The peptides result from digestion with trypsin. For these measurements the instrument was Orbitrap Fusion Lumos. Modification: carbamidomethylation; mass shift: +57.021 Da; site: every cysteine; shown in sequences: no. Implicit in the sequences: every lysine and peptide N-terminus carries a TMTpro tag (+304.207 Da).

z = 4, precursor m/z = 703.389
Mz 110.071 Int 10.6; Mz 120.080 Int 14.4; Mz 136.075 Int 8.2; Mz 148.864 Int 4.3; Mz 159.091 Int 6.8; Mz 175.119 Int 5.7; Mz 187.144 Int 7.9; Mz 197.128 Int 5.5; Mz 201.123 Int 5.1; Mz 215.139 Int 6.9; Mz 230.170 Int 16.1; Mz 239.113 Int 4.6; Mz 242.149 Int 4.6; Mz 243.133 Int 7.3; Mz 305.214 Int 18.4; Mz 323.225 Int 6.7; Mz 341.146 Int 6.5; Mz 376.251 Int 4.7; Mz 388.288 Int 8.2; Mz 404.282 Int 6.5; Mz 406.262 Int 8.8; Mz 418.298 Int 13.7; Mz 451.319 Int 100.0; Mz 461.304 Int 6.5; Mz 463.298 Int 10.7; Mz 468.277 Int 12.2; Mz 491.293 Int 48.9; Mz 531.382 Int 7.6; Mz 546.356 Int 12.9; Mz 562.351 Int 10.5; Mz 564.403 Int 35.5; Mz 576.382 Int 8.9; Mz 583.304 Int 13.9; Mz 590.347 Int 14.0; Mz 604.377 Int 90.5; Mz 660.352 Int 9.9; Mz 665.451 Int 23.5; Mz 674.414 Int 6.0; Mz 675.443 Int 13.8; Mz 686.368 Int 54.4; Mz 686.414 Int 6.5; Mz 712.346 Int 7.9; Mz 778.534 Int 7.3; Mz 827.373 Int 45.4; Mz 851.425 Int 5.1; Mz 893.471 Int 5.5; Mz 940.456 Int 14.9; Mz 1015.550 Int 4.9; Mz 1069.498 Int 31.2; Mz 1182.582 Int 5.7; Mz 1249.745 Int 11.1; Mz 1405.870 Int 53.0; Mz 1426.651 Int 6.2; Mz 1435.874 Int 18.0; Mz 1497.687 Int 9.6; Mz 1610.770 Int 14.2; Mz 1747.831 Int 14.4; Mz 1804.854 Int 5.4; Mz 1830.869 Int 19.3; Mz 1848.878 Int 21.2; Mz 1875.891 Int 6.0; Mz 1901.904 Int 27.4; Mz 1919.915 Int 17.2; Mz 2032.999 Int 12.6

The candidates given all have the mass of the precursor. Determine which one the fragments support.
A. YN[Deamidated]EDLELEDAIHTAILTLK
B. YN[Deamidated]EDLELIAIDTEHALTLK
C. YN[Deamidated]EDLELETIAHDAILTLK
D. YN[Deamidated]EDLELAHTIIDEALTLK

A. Matched ions (b and y): 18 for A, 12 for B, 14 for C and 12 for D.

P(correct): 99%
Ion assignments:
451.32	y1 +K
564.40	y2 +L
665.45	y3 +T
778.53	y4 +L
468.28	b1 +Y
583.30	b2 +N[Deamidated]
712.35	b3 +E
827.37	b4 +D
940.46	b5 +L
1069.50	b6 +E
1182.58	b7 +L
1426.65	b9 +ED
1497.69	b10 +A
1610.77	b11 +I
1747.83	b12 +H
1848.88	b13 +T
1919.92	b14 +A
2033.00	b15 +I
1830.87	b13-18
1901.90	b14-18
187.14	LT-28 internal
197.13	LT-18 internal
215.14	LT internal
239.11	HT internal
243.13	LE internal
110.07	immonium H
136.08	immonium Y
305.21	intact tag